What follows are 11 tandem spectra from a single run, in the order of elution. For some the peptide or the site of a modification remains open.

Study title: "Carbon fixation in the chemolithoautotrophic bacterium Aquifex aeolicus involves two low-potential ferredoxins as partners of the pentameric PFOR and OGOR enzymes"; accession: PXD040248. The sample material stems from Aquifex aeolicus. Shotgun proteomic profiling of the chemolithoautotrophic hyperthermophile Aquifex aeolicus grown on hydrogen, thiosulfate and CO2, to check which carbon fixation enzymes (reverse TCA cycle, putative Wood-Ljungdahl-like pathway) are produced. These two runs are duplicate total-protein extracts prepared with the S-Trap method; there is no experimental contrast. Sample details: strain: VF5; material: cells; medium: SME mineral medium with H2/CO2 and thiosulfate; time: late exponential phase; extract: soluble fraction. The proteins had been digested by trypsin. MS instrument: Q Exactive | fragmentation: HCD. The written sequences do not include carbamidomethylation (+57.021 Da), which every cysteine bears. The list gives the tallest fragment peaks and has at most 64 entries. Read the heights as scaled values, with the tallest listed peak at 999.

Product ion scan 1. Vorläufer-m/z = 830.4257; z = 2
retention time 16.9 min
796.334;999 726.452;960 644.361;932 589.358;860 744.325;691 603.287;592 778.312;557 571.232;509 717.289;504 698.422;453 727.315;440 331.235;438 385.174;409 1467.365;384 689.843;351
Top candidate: not identified

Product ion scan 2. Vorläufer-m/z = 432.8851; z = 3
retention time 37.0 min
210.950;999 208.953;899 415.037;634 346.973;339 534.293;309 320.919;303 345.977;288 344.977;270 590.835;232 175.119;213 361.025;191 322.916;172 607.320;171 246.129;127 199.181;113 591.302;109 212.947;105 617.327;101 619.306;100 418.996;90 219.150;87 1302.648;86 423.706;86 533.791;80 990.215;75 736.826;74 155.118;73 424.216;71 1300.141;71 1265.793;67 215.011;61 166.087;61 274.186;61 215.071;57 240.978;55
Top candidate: no confident match

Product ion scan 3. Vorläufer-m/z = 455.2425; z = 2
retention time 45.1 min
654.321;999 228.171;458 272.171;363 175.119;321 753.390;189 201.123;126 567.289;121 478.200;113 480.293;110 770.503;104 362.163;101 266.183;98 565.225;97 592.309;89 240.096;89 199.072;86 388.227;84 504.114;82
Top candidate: not identified

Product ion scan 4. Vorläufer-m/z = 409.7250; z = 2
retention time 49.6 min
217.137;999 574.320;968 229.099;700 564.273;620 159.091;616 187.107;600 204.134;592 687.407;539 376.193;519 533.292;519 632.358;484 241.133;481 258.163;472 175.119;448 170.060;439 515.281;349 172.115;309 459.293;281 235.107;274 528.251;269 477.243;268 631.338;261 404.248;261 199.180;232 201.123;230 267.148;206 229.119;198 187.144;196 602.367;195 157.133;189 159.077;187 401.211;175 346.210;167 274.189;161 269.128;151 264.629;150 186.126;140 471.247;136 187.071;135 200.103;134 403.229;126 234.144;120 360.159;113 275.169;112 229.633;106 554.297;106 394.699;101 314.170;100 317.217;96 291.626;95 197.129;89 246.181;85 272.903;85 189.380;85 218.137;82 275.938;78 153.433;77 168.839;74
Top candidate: MLDLAQK
How sure: 85%
Close rivals: another sequence or form, probability 15%
Modifications: none
Theoretical neutral mass: 817.4368 Da
Error: -1.6 ppm
Share of listed intensity explained: 21%
Bond coverage: 5 of 6
Labelled peaks: 217.137 a2; 275.169 y2; 346.210 y3; 360.159 b3; 401.211 precursor-NH3^2; 459.293 y4; 574.320 y5; 687.407 y6

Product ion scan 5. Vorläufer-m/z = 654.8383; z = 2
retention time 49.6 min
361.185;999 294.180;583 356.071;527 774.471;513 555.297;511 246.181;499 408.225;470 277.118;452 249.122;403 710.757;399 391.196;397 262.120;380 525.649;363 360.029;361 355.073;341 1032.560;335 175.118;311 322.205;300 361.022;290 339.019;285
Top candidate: FEEEGIKTEVK
How sure: 60%
Close rivals: another sequence or form, probability 40%
Labelled peaks: 246.181 y2; 249.122 a2; 277.118 b2; 774.471 y7; 1032.560 y9

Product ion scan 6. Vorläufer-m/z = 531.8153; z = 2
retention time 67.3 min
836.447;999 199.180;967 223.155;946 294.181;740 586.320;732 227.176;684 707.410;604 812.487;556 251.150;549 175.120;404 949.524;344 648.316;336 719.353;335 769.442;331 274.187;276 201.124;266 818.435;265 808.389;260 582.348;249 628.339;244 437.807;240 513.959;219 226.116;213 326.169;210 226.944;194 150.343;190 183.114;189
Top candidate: ILEAVKDFK
How sure: 65%
Close rivals: another sequence or form, probability 35%
Labelled peaks: 199.180 a2; 227.176 b2; 294.181 y2; 707.410 y6; 769.442 b7; 818.435 y7-H2O; 836.447 y7; 949.524 y8

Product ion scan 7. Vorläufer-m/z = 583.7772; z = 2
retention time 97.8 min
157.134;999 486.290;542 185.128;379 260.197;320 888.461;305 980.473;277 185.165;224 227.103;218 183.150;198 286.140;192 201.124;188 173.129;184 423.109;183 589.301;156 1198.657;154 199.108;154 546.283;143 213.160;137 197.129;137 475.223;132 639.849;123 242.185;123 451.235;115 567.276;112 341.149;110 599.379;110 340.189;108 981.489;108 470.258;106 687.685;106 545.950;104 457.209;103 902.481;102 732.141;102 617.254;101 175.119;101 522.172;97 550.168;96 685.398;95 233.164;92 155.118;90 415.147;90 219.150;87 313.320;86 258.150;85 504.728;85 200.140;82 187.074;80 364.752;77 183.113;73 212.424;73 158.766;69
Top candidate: unidentified

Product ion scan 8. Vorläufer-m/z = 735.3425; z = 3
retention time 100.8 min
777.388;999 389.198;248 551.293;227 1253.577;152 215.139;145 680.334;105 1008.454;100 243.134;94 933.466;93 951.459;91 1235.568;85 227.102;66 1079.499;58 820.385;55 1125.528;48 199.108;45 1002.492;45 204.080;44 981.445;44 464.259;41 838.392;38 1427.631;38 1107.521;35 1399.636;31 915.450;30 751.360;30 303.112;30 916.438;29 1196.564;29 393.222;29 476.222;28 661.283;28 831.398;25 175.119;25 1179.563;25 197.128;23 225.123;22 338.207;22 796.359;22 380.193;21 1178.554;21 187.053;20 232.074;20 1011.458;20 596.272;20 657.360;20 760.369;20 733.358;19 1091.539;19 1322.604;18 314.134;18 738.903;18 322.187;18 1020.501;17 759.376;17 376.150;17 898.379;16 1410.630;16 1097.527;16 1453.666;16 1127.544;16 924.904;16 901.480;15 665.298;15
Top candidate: ELVEEHSLCAGCPESLAFR
How sure: 65%
Close rivals: another sequence or form, probability 35%
Labelled peaks: 175.119 y1; 215.139 a2; 225.123 b2-H2O; 243.134 b2; 322.187 y2; 393.222 y3; 981.445 y17^2; 1107.521 y10

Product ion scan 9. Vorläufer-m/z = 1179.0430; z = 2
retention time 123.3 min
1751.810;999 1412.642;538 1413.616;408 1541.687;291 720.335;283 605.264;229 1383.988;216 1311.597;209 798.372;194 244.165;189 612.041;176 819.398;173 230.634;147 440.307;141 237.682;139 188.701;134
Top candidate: unknown
Some peaks fit a peptide that may have been co-isolated: FTGQGNPLETSEEFVNTTCPK, 2+, precursor 1178.54. Ions: 244.165 y2; 605.264 b6; 720.335 y6; 819.398 y7; 1311.597 y11; 1412.642 y12; 1541.687 y13; 1751.810 y15

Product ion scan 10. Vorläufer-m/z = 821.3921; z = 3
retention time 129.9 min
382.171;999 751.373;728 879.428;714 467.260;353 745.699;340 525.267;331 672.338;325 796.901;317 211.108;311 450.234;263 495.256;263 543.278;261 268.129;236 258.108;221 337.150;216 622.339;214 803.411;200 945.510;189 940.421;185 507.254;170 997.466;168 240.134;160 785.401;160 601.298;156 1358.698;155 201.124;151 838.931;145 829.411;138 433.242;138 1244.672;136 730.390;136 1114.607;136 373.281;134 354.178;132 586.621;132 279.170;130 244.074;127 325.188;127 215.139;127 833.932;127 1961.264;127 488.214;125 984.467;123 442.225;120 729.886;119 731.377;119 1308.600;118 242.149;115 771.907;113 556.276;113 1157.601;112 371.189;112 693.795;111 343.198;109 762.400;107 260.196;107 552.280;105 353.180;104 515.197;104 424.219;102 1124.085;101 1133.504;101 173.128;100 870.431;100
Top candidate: no confident match

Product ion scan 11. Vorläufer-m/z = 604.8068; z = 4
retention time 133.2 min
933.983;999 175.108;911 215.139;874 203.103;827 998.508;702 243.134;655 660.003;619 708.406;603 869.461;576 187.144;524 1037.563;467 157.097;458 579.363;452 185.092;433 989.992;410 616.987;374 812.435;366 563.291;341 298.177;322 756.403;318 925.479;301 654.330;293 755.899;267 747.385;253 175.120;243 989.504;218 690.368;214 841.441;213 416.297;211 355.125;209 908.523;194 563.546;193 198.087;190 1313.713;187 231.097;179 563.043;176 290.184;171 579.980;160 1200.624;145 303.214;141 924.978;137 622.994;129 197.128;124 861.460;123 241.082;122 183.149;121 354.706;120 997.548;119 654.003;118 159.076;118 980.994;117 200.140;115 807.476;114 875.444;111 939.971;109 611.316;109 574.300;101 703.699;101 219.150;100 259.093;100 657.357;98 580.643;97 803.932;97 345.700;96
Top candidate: no peptide assigned